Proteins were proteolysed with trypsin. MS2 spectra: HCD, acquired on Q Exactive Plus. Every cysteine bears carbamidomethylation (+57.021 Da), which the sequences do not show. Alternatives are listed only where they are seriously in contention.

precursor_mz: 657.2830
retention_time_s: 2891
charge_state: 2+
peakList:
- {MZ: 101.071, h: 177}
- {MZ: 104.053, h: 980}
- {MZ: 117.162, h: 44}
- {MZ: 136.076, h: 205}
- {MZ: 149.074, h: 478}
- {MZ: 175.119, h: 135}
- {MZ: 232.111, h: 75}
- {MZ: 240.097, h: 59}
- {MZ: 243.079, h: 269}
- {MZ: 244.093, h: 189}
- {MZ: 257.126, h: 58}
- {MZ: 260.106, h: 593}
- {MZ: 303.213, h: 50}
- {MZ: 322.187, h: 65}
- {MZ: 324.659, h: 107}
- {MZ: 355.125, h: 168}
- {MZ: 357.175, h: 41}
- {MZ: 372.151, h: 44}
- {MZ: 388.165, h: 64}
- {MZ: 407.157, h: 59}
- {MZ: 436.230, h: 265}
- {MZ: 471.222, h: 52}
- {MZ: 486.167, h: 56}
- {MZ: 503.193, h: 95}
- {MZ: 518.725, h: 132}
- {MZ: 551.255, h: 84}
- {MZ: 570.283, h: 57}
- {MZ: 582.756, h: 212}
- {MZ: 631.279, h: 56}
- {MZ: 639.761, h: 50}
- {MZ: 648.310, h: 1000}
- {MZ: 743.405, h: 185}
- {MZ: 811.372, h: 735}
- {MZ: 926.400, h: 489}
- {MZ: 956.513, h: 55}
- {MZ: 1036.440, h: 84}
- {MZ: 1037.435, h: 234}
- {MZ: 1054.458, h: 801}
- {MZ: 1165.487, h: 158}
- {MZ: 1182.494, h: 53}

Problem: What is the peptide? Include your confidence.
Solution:
1. MQQDYPDNFR	99%

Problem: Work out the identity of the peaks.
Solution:
ion	m/z
imm. Q	101.071
imm. M	104.053
imm. Y	136.076
y1	175.119
a2	232.111
b2-NH3	243.079
internal QD	244.093
internal QQ	257.126
b2	260.106
y2	322.187
y5++	324.659
internal QQD	372.151
b3	388.165
internal QDY	407.157
y3	436.230
b4-NH3	486.167
b4	503.193
y8-H2O++	518.725
y4	551.255
y9-H2O++	582.756
y5-NH3	631.279
y5	648.310
y6	811.372
y7	926.400
y8-H2O	1036.440
y8-NH3	1037.435
y8	1054.458
y9-NH3	1165.487